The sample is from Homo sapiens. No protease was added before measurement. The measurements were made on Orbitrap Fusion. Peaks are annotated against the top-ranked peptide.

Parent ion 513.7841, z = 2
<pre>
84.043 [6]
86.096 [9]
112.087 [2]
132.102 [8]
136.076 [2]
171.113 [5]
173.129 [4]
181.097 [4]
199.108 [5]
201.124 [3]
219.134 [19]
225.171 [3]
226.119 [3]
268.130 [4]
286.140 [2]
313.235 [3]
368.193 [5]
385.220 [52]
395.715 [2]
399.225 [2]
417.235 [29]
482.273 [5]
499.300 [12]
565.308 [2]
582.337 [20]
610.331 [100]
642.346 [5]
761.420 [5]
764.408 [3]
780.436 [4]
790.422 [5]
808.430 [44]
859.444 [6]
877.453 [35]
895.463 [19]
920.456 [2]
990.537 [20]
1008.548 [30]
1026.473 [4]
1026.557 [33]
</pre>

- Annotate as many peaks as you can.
  y1 = 132.102 | y2 = 219.134 | y4 = 417.235 | y6 = 642.346 | b3 = 385.220 | b4 = 482.273 | b5 = 610.331 | b7 = 808.430 | b8 = 895.463 | y2-H2O = 201.124 | y4-H2O = 399.225 | b3-NH3 = 368.193 | b7-H2O = 790.422 | b7-H2O^2 = 395.715 | b8-H2O = 877.453 | a5 = 582.337 | a7 = 780.436 | precursor = 1026.557 | internal PT-CO = 171.113 | internal PT-H2O = 181.097 | internal PT = 199.108 | internal PQ = 226.119 | internal PTS-H2O = 268.130 | internal PTS = 286.140 | immonium Q-NH3 = 84.043 | immonium L/I = 86.096 | immonium R-NH3 = 112.087

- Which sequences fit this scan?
  1. RIDPQPTSL - secure

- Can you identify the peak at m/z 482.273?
  At m/z 482.273: b4, corresponding to the first 4 residues (RIDP), charge 1+.

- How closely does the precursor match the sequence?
  With a calculated m/z of 513.7826, the error comes to +3.0 ppm.